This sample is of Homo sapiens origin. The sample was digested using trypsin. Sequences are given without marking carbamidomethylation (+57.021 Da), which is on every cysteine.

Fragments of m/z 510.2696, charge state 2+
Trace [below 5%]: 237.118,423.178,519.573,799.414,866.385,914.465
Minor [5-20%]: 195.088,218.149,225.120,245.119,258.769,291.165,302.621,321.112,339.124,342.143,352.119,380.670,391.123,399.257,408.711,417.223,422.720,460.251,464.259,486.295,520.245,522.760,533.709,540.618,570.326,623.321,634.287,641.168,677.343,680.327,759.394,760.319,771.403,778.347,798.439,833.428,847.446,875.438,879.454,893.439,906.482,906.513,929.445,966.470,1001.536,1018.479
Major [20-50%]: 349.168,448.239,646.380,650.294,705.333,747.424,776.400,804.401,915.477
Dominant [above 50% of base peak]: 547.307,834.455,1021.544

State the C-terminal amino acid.
The residue is lysine (K).

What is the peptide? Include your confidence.
NASTVVVSDK
Probability correct: 99%

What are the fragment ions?
y3 (349.168); int. TVVV (399.257); y4 (448.239); y5 (547.307); y6 (646.380); y7 (747.424); y8 (834.455)